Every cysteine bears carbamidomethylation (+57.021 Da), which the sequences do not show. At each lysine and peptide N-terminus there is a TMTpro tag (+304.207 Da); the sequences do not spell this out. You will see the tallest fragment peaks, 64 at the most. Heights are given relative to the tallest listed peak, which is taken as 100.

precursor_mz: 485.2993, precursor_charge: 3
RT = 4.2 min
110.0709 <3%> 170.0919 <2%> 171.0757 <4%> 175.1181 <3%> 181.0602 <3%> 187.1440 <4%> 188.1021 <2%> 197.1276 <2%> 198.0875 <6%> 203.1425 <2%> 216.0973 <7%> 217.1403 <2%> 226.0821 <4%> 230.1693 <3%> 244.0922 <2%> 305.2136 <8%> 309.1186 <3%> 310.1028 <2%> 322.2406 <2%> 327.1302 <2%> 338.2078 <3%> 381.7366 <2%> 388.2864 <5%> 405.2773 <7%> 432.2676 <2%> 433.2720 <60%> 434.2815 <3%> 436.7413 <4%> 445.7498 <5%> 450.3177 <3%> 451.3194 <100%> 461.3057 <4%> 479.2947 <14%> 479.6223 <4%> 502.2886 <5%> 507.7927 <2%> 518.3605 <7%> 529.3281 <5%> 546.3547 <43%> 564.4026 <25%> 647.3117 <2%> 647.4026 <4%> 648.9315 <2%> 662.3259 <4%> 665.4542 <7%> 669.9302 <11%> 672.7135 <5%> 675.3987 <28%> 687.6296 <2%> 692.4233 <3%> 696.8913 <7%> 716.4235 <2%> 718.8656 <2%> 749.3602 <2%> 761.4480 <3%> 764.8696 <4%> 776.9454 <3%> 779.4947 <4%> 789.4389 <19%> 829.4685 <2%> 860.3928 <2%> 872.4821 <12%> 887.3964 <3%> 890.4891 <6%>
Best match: QIENTLK (high)
Modifications: only the fixed ones; Share of listed intensity explained: 74%; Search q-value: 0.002; Protein match: Laminin subunit alpha-2 (LAMA2, P24043); Location: 1827-1833; Order taken from the database: none
What each peak is:
451.3194 → y1
564.4026 → y2
665.4542 → y3
779.4947 → y4
433.2720 → b1
546.3547 → b2
675.3987 → b3
789.4389 → b4
890.4891 → b5
381.7366 → y4-NH3^2
529.3281 → b2-NH3
872.4821 → b5-H2O
405.2773 → a1
518.3605 → a2
647.4026 → a3
761.4480 → a4
479.2947 → precursor-H2O^3
479.6223 → precursor-NH3^3
188.1021 → int NT-CO
198.0875 → int NT-H2O
216.0973 → int NT
226.0821 → int EN-H2O
244.0922 → int EN
305.2136 → whole tag

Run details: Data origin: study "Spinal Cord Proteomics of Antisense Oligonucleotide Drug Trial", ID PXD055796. The sample analysed here came from Homo sapiens. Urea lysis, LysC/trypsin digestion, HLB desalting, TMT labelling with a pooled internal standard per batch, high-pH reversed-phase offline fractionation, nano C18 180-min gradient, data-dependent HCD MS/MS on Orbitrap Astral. Experimental condition: run type: fraction series; material: spinal cord tissue; extract: high-pH reversed-phase peptide fraction; fraction: 86. Proteolysis: trypsin. Recorded with HCD fragmentation (instrument: Orbitrap Astral).